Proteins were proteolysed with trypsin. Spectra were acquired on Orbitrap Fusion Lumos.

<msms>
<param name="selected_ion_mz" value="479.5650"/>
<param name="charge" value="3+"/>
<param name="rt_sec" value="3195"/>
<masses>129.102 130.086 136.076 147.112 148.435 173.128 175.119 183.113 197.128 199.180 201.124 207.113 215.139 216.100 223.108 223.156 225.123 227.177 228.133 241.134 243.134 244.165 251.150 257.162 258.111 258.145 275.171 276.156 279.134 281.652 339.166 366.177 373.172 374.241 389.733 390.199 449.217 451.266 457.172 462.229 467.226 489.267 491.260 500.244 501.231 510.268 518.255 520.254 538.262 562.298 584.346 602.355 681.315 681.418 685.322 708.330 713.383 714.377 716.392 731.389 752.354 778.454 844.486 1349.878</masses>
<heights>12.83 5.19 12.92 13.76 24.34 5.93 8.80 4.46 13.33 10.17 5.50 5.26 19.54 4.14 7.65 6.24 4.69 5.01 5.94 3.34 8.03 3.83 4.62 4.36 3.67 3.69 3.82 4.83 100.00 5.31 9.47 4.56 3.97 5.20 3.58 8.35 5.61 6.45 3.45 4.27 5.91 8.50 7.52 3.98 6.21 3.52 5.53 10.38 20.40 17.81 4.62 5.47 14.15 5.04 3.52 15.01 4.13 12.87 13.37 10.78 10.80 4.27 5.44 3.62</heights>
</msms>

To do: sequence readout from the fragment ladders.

The precursor's neutral mass is 1435.673 Da, given m/z 479.5650 and charge 3+.

In the y series, reading runs from the C-terminus and begins at water plus a proton (19.018):
y1 147.112: +128.094 = K
y2 276.156: +129.044 = E
y3 390.199: +114.043 = N
y4 518.255: +128.056 = Q
y5 681.315: +163.060 = Y
y6 752.354: +71.039 = A
Delta mass, final y ion to intact peptide (MH+): 684.33 = an unresolved gap

Series: b; read from: N-terminus; start: a proton (1.007):
b2 251.150: +250.143 = a gap that may be H + L/I (this step gives no order)
b3 366.177: +115.027 = D
b4 467.226: +101.049 = T
b5 538.262: +71.036 = A
b6 685.322: +147.060 = F

From these steps alone: [250.143 Da]DTAFAYQNEK.

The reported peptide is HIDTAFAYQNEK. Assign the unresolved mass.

250.143 Da is HI, whose residues add up to 250.143.
Calculated mass 1435.673 Da; observed 1435.673 Da.

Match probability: 0.99
Matched peaks: y1-H2O 129.102, y1-NH3 130.086, immonium Y 136.076, y1 147.112, a2 223.156, b2 251.150, y2-H2O 258.145, y2 276.156, b3 366.177, y3-NH3 373.172, y3 390.199, b4-H2O 449.217, b4 467.226, y4-H2O 500.244, y4-NH3 501.231, a5 510.268, y4 518.255, b5-H2O 520.254, b5 538.262, y5 681.315, b6 685.322, y6 752.354